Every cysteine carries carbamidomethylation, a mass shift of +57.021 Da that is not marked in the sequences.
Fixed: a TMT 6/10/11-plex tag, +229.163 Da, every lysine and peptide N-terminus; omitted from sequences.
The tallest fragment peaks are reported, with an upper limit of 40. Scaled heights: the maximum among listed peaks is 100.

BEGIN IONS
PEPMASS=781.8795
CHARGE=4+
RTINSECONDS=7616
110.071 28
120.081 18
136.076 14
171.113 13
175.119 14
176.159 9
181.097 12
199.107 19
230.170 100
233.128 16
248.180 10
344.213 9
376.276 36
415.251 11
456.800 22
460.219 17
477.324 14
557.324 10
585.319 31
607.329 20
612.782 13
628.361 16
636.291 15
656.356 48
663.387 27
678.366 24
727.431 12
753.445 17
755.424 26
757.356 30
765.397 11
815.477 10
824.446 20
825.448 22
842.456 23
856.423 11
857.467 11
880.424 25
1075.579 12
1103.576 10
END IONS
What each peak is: 376.276 [y1], 477.324 [y2], 663.387 [y4], 857.467 [y6], 607.329 [b3], 678.366 [b4], 765.397 [b5], 880.424 [b6], 110.071 [imm H], 120.081 [imm F], 230.170 [tag ion]
Suggested sequence: ETFASDTNEALASLDESQEGHGETK
Match confidence: good, 90%
Modified residues: only the fixed ones
Precursor error: +0.1 ppm
Backbone bonds with an ion: 8 of 24
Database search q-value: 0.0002
Neutral mass: 3123.489 Da

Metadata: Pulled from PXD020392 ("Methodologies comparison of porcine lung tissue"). The biological source of the sample is Sus scrofa domesticus. Sample conditions: material: lung tissue; tmt mix: control and hydrogen sulfide inhalation lung samples; fraction: fraction 4. Peptides were produced with trypsin as the protease. Acquired on Orbitrap Fusion Lumos with HCD.